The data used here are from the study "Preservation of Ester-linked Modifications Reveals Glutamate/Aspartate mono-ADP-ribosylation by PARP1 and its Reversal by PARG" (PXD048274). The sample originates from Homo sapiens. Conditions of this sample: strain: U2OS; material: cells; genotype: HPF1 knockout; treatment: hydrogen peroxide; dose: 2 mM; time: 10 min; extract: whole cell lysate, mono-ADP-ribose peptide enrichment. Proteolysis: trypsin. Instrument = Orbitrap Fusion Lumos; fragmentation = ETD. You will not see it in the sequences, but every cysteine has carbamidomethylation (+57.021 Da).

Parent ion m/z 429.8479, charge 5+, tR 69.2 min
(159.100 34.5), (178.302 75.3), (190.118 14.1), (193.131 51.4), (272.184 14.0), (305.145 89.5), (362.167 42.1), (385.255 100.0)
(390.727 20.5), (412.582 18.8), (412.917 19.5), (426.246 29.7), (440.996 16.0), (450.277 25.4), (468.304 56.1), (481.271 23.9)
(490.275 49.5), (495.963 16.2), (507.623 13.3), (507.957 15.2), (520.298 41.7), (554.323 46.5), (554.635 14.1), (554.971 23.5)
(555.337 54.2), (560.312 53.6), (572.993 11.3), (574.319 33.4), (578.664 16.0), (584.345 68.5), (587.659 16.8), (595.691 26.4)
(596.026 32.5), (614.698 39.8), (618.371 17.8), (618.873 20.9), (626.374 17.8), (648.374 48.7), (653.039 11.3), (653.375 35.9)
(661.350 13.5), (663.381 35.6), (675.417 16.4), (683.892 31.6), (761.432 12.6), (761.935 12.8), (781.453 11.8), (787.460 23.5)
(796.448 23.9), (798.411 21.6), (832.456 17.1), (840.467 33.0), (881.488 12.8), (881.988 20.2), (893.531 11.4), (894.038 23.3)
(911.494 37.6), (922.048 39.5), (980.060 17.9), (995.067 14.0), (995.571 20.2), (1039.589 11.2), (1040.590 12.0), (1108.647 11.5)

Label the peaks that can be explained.
y3 +PLR 385.255
z1 +R 159.100
z2 +L 272.184
z4 +VP 468.304
z5 +S 555.337
z6 +A 626.374
z8++ +GP 390.727
z9++ +A 426.246
z10++ +Q 490.275
z11++ +K 554.323
z12++ +K 618.371
z12+++ 412.582
z13+++ +L 450.277
z14+++ +H 495.963
z17+++ +IVS 595.691
z18+++ +G 614.698
z19+++ +D 653.039
c2 +TA 190.118
c3 +D 305.145
c4 +G 362.167
c6 +IV 574.319
c7 +S 661.350
c8 +H 798.411
c9 +L 911.494
c10 +K 1039.589
c10++ 520.298
c11++ +K 584.345
c12++ +Q 648.374
c13++ +A 683.892
c15+++ +GP 507.623
c16++ +A 796.448
c17+++ +S 560.312
c20+++ +VPL 663.381
z8+H 781.453
z11+H 1108.647
z12+++ 13C 412.917
c15+++ 13C 507.957
z17+++ 13C 596.026
z12++ 13C 618.873
c10 13C 1040.590

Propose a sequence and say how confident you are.
TADGIVSHLKKQAGPASVPLR
Certainty: 99%
Other contenders: -